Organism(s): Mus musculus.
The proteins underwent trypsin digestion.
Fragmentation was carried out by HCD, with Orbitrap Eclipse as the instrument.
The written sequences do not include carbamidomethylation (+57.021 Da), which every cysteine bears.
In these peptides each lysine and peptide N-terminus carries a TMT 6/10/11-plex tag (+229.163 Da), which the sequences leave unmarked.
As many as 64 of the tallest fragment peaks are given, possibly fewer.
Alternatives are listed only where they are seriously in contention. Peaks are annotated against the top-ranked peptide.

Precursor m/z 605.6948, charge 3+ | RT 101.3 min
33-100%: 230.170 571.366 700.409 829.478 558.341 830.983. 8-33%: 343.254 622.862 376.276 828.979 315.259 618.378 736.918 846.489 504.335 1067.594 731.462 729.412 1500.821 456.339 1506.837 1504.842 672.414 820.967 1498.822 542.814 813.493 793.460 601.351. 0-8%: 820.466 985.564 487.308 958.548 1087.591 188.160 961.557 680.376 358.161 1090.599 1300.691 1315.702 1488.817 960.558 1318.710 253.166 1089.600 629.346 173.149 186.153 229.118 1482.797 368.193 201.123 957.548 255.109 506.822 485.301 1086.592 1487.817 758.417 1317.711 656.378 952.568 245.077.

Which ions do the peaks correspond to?
376.28 = y1 +K | 504.34 = y2 +Q | 618.38 = y3 +N | 731.46 = y4 +L | 846.49 = y5 +D | 558.34 = y7++ +IR | 622.86 = y8++ +E | 680.38 = y9++ +D | 736.92 = y10++ +I | 343.25 = b1 +I | 456.34 = b2 +I | 571.37 = b3 +D | 700.41 = b4 +E | 813.49 = b5 +I | 485.30 = b6++ +R | 542.81 = b7++ +D | 656.38 = b9++ +LN | 487.31 = y2-NH3 | 601.35 = y3-NH3 | 985.56 = y6-NH3 | 952.57 = b6-NH3 | 1067.59 = b7-NH3 | 315.26 = a1 | 672.41 = a4 | 201.12 = internal ID-CO | 229.12 = internal ID | 245.08 = internal DE | 358.16 = internal IDE | 230.17 = cleaved tag

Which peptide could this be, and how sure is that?
IIDEIRDLNQK (0.99)

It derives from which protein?
Kinesin heavy chain isoform 5C (Kif5c, P28738), residues 730 to 740; the same sequence is also encoded elsewhere (other genes: 2).